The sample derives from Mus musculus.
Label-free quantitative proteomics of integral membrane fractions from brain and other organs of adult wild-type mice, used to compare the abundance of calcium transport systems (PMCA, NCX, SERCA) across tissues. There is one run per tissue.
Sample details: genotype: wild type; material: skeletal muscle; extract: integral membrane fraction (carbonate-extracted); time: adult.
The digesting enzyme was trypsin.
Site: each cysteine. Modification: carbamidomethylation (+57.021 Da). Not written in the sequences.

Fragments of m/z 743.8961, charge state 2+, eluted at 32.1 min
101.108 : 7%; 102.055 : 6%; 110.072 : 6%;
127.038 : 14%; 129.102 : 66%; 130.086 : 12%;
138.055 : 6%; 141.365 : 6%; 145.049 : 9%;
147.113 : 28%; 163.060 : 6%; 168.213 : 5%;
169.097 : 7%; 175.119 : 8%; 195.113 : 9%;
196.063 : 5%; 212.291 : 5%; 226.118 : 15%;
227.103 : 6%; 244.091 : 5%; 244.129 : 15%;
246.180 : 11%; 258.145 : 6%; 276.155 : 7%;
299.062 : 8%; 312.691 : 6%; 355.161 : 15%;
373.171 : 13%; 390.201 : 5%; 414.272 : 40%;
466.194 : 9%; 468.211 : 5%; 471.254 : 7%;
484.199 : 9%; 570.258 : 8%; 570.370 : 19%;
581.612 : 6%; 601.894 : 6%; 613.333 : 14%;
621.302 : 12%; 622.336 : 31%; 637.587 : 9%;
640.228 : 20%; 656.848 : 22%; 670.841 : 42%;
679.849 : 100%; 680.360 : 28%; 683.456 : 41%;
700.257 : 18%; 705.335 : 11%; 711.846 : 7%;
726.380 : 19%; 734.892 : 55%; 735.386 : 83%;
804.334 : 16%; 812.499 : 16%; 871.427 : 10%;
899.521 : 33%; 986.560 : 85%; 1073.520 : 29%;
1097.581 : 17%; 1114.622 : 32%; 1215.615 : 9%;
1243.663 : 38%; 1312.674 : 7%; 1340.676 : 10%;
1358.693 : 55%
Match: KDEQSSELRPAVK - 99%
Mods: none
Molecular formula: C62H107N19O23
Error: -0.7 ppm
Bond coverage: 11 of 12
Source protein: Myelin protein P0 (Mpz, A0A5F8MPM4)
Position in protein: 279-291
Protein's organism: Mus musculus
Order not shown by the fragments: P10-A11
Labelled peaks: 101.11 a1; 102.06 immonium E; 129.10 y1-H2O; 130.09 y1-NH3; 147.11 y1; 169.10 int PA; 226.12 b2-H2O; 227.10 b2-NH3; 244.13 b2; 246.18 y2; 355.16 b3-H2O; 373.17 b3; 414.27 y4; 484.20 b4-NH3; 570.26 b5-H2O; 570.37 y5; 613.33 y11-H2O^2; 621.30 b11^2; 622.34 y11^2; 670.84 b12^2; 679.85 y12^2; 683.46 y6; 734.89 parent-H2O^2; 735.39 parent-NH3^2; 804.33 b7; 812.50 y7; 899.52 y8; 986.56 y9; 1073.52 b9; 1097.58 y10-NH3; 1114.62 y10; 1243.66 y11; 1340.68 b12; 1358.69 y12